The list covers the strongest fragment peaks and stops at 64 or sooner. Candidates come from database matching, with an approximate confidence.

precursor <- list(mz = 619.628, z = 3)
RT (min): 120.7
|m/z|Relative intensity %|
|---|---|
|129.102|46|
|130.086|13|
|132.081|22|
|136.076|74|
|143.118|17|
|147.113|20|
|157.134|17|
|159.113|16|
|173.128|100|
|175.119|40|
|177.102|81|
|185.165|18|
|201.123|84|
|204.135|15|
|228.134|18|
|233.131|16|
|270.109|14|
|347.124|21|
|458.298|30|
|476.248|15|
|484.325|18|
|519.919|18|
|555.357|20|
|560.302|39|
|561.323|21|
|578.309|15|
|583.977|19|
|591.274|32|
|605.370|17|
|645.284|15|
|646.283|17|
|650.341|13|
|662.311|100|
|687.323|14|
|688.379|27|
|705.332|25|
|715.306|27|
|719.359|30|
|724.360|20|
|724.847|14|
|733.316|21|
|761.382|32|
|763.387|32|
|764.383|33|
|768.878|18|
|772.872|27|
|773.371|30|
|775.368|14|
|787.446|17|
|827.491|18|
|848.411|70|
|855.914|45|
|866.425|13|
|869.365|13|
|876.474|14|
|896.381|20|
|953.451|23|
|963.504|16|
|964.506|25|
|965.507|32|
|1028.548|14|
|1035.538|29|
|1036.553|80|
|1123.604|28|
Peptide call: M[+15.9949]IQQESYLSVADNSGAK
Match probability: 99%
Modifications: oxidation on M1
Chemical formula: C77H125N21O30S
Theoretical neutral mass: 1855.8622 Da
Backbone bonds with an ion: 9 of 16
Explained peaks: 147.113 y1, 476.248 y5, 591.274 y6, 662.311 y7, 761.382 y8, 848.411 y9, 646.283 b5, 733.316 b6, 896.381 b7, 129.102 y1-H2O, 130.086 y1-NH3, 201.123 y2-NH3, 645.284 y7-NH3, 715.306 b6-H2O, 233.131 a2, 136.076 imm Y

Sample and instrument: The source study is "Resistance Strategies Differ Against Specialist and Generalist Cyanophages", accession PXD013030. The sample: organism: Synechococcus; treatment: cyanophage infection. The enzyme used for digestion was trypsin. Instrument and fragmentation method: Q Exactive, HCD.